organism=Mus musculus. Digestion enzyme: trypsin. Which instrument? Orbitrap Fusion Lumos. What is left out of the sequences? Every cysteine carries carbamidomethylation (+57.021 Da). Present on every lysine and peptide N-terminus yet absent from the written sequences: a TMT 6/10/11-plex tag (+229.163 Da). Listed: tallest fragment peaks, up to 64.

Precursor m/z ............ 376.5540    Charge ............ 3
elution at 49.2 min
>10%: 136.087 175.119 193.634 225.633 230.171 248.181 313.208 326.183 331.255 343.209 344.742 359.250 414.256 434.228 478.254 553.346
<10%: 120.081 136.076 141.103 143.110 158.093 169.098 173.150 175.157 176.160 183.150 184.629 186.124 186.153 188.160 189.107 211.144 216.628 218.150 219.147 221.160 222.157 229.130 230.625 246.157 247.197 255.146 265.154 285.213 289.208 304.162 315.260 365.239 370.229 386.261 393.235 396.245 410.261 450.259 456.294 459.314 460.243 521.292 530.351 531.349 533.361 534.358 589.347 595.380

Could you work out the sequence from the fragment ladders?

The neutral mass calculated from the precursor m/z 376.5540 and charge 3+ is 1126.640 Da.

y series, C-terminal residue first, counted from water plus a proton (19.018):
y1 175.119: +156.101 = R
y2 246.157: +71.038 = A
y3 343.209: +97.052 = P
y4 456.294: +113.085 = L/I
y5 553.346: +97.052 = P
Step from the final y ion to the whole peptide (MH+): 574.30 = residues not identified by this step

Partial sequence: <574.30>PLPAR. L = Leu or Ile.

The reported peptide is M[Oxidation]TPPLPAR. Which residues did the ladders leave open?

The gap of 574.30 is [TMT6plex]-M[Oxidation]TP, calculated 574.299.
Its calculated mass is 1126.637 Da, and the precursor gives 1126.640.

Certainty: 99%
What each peak is: 175.119 = y1+; 246.157 = y2+; 343.209 = y3+; 456.294 = y4+; 553.346 = y5+; 478.254 = b2+; 158.093 = y1-NH3+; 229.130 = y2-NH3+; 326.183 = y3-NH3+; 414.256 = b2-CH4SO+; 460.243 = b2-H2O+; 450.259 = a2+; 230.171 = cleaved tag